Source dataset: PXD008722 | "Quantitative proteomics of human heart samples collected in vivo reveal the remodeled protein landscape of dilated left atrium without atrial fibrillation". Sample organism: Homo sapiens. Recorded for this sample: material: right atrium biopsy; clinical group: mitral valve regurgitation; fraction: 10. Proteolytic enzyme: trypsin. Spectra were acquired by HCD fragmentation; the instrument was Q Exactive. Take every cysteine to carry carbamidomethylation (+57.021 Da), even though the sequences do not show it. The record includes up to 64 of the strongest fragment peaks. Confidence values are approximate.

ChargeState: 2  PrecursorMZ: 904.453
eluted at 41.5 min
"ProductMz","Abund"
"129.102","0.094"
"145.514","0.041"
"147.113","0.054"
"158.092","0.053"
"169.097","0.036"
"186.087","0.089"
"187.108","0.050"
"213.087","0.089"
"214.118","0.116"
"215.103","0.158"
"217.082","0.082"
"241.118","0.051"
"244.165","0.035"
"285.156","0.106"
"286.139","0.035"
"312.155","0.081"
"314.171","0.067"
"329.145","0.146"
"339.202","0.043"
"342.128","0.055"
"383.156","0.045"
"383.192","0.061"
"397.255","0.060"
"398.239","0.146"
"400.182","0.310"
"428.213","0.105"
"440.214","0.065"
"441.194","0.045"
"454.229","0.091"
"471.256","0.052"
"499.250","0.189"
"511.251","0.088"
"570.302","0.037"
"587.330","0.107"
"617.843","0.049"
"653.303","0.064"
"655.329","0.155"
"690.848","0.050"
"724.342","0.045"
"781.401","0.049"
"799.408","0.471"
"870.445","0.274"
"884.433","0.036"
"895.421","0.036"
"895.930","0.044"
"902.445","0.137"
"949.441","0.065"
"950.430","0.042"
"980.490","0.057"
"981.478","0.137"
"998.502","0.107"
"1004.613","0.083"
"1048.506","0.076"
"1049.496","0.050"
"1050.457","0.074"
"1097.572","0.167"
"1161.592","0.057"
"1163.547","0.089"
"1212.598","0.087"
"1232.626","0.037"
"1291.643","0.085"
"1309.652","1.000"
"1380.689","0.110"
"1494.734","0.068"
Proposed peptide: VDVNAPDVQAPDW[+3.9949]HLK
Confidence in the match: 0.90
Alternative assignments: none in contention
PTMs: oxidation to kynurenine on W13
Monoisotopic mass: 1806.8901 Da
Share of listed intensity explained: 77%
Organism: Homo sapiens
Observed mass: 1806.891 Da
Fragment assignments:
y1: 147.113
y3: 397.255
y4: 587.330
y6: 799.408
y7: 870.445
y8: 998.502
y9: 1097.572
y10: 1212.598
y11: 1309.652
y11 2+: 655.329
y12: 1380.689
y12 2+: 690.848
y13: 1494.734
b2: 215.103
b3: 314.171
b4: 428.213
b5: 499.250
y1-H2O: 129.102
y4-NH3: 570.302
y6-H2O: 781.401
y8-H2O: 980.490
y8-NH3: 981.478
y11-H2O: 1291.643
a2: 187.108
a5: 471.256
p-NH3 2+: 895.930
int(NA-CO): 158.092
int(AP): 169.097
int(NA): 186.087
int(PD): 213.087
int(VN): 214.118
int(VNA): 285.156
int(PDV): 312.155
int(DVN): 329.145
int(APDV): 383.192
int(DVNA): 400.182
int(PDVQ): 440.214
int(PDVQA): 511.251
int(PDW[+3.9949]HL): 653.303